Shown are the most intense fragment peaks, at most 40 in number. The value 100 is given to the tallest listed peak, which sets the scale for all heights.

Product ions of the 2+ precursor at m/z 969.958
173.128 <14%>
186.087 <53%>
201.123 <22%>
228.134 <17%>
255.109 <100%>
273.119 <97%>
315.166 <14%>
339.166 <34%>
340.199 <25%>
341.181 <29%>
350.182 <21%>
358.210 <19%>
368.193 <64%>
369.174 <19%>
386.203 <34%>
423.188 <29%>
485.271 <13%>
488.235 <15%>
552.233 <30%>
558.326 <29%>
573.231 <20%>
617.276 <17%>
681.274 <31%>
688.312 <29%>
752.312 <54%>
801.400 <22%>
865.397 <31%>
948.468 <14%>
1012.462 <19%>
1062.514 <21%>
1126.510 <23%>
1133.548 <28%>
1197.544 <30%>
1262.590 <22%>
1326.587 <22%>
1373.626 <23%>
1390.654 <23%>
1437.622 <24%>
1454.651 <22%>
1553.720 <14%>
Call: ANSLVQEANFLAEEM(+15.99)EK (confidence 0.99)
Mods: oxidation on M15 | Molecular formula: C82H131N21O31S | Calculated monoisotopic mass: 1937.9041 Da | Share of listed intensity explained: 84% | Cleavages seen: 13 of 16 | Precursor neutral mass: 1937.901 Da | Residues the ladder does not order: A1-N2, M15-K17
Fragment matches:
* 173.128 = int SL-CO
* 186.087 = b_2
* 201.123 = int SL
* 228.134 = int VQ
* 255.109 = b_3-H2O
* 273.119 = b_3
* 315.166 = int NSL
* 358.210 = a_4
* 368.193 = b_4-H2O
* 369.174 = b_4-NH3
* 386.203 = b_4
* 423.188 = y_3
* 485.271 = b_5
* 488.235 = y_4-CH4SO
* 552.233 = y_4
* 617.276 = y_5-CH4SO
* 681.274 = y_5
* 688.312 = y_6-CH4SO
* 752.312 = y_6
* 801.400 = y_7-CH4SO
* 865.397 = y_7
* 948.468 = y_8-CH4SO
* 1012.462 = y_8
* 1062.514 = y_9-CH4SO
* 1126.510 = y_9
* 1133.548 = y_10-CH4SO
* 1197.544 = y_10
* 1262.590 = y_11-CH4SO
* 1326.587 = y_11
* 1390.654 = y_12-CH4SO
* 1437.622 = y_12-NH3
* 1454.651 = y_12
* 1553.720 = y_13

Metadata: Taxonomy: Drosophila melanogaster. The digestion used trypsin. These are HCD spectra acquired on Q Exactive.